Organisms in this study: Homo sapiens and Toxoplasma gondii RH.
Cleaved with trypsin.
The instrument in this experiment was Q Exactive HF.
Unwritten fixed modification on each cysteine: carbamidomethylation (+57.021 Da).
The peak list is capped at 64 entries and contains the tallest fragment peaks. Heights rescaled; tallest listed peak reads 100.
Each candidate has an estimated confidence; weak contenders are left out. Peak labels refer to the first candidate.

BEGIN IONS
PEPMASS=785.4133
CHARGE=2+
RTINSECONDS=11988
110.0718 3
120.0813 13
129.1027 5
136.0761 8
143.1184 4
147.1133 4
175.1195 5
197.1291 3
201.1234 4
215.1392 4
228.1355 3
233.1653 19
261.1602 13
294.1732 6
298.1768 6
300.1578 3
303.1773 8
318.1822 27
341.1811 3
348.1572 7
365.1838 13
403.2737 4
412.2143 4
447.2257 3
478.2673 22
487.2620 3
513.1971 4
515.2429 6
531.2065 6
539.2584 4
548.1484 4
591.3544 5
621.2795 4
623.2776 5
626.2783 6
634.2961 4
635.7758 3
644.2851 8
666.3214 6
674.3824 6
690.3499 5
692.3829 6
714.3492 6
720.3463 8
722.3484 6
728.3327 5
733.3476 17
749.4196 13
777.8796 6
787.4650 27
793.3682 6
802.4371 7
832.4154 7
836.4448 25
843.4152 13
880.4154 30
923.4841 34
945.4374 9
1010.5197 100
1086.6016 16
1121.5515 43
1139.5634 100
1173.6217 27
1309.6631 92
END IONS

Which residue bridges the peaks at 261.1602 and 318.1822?
Here the gap is 57.0220, a match for glycine (G) with its residue mass of 57.0215.

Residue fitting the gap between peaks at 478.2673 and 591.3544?
With a residue mass of 113.0841, leucine or isoleucine (L/I) matches the gap of 113.0871.

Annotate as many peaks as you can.
1139.5634 -> y10 | 1010.5197 -> y9 | 1309.6631 -> y12 | 1121.5515 -> y10-18 | 923.4841 -> y8 | 318.1822 -> b3 | 836.4448 -> y7 | 478.2673 -> y3 | 233.1653 -> a2 | 365.1838 -> y2 | 749.4196 -> y6 | 120.0813 -> F immonium | 261.1602 -> b2 | 348.1572 -> y2-17 | 674.3824 -> y5-18 | 591.3544 -> y4 | 129.1027 -> y1-18 | 215.1392 -> internal TI | 147.1133 -> y1 | 300.1578 -> internal GIE | 197.1291 -> internal TI-18 | 447.2257 -> internal FGIE

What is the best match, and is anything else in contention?
  LFGIESSSGTILW(diox)K (prob. 0.90)

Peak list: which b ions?
b2 and b3.

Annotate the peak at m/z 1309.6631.
The ion observed at m/z 1309.6631 is y12. It represents the last 12 residues (GIESSSGTILWK), charge 1+.

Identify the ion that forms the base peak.
m/z: 1139.5634 | Ion: y10 | Description: the last 10 residues (ESSSGTILWK), charge 1+